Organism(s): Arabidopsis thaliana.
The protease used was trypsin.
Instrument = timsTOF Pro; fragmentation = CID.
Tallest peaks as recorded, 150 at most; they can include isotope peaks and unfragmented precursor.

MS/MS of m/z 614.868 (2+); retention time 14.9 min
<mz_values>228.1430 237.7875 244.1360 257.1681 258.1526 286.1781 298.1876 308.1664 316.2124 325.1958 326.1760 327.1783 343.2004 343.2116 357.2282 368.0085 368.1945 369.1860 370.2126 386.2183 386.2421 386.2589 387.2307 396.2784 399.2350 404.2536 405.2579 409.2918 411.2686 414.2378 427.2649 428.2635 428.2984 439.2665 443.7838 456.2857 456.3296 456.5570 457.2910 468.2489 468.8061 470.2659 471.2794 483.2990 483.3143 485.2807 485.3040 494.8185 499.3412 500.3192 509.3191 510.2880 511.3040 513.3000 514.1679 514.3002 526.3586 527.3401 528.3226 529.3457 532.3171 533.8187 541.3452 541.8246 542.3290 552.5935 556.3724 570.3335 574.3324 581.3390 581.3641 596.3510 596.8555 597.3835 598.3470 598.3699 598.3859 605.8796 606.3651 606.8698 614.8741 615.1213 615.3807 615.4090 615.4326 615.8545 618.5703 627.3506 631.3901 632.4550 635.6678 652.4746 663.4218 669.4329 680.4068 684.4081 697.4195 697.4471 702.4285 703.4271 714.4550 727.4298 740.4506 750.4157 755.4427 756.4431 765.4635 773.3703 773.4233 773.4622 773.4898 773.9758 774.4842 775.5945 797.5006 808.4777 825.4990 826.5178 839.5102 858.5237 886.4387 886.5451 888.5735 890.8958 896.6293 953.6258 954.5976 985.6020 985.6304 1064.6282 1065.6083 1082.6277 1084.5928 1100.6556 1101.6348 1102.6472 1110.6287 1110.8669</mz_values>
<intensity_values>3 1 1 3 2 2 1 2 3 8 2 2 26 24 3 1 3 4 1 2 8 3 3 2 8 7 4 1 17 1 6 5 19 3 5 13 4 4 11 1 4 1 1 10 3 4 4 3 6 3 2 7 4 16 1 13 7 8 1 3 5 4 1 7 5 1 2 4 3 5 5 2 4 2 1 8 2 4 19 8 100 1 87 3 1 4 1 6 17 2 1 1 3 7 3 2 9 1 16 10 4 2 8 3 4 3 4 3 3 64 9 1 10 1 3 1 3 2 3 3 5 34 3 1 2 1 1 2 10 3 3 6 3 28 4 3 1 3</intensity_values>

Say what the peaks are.
m/z 404.2536: y3 +KEK
m/z 532.3171: y4 +Q
m/z 631.3901: y5 +V
m/z 702.4285: y6 +A
m/z 773.4622: y7 +A
m/z 387.2307: y7 2+
m/z 886.5451: y8 +I
m/z 443.7838: y8 2+
m/z 985.6020: y9 +V
m/z 1100.6556: y10 +D
m/z 244.1360: b2 +KD
m/z 343.2004: b3 +V
m/z 456.2857: b4 +I
m/z 598.3470: b6 +AA
m/z 697.4195: b7 +V
m/z 825.4990: b8 +Q
m/z 1082.6277: b10 +KE
m/z 541.8246: b10 2+
m/z 386.2421: y3-H2O
m/z 514.3002: y4-H2O
m/z 684.4081: y6-H2O
m/z 755.4427: y7-H2O
m/z 325.1958: b3-H2O
m/z 326.1760: b3-NH3
m/z 439.2665: b4-NH3
m/z 509.3191: b5-H2O
m/z 510.2880: b5-NH3
m/z 581.3390: b6-NH3
m/z 680.4068: b7-NH3
m/z 808.4777: b8-NH3
m/z 1064.6282: b10-H2O
m/z 1065.6083: b10-NH3
m/z 669.4329: a7
m/z 606.3651: p-NH3 2+
m/z 614.8741: p 2+
m/z 370.2126: int. AAVQ
m/z 405.2579: y3 M+1
m/z 542.3290: b10 2+ M+1
m/z 606.8698: p-NH3 2+ M+1
m/z 615.3807: p 2+ M+1
m/z 703.4271: y6 M+1
m/z 756.4431: y7-H2O M+1

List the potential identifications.
1. KDVIAAVQKEK | 0.99

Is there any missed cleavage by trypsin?
The peptide has 2, after K1 and K9.

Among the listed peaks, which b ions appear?
b2, b3, b4, b6, b7, b8 and b10.

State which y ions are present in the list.
y3, y4, y5, y6, y7, y8, y9 and y10.

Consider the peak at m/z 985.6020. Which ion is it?
At m/z 985.6020: y9, corresponding to the last 9 residues (VIAAVQKEK), charge 1+.